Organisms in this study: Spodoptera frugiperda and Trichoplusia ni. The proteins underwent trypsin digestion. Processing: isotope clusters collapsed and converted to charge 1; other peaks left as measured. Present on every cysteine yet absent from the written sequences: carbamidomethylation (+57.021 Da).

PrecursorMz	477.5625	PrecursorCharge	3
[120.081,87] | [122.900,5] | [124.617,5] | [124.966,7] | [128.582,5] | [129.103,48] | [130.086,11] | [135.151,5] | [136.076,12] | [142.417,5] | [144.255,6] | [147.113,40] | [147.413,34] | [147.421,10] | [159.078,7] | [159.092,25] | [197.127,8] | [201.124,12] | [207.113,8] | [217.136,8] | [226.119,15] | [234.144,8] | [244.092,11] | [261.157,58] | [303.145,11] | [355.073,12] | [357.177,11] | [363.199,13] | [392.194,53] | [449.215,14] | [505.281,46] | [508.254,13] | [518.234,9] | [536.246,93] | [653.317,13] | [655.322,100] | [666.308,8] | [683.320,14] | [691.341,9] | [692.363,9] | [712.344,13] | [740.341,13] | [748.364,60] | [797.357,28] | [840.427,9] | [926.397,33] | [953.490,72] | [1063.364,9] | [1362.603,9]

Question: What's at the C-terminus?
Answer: K, lysine.

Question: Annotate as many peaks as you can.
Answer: 147.113 y1 | 261.157 y2 | 392.194 y3 | 505.281 y4 | 691.341 y6 | 748.364 y7 | 449.215 b3 | 536.246 b4 | 683.320 b5 | 740.341 b6 | 797.357 b7 | 926.397 b8 | 129.103 y1-H2O | 130.086 y1-NH3 | 303.145 b2-NH3 | 518.234 b4-H2O | 508.254 a4 | 655.322 a5 | 712.344 a6 | 244.092 internal GGE | 357.177 internal GGEL | 120.081 F immonium | 136.076 Y immonium

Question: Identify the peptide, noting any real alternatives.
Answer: YRESFGGELMNK - 99%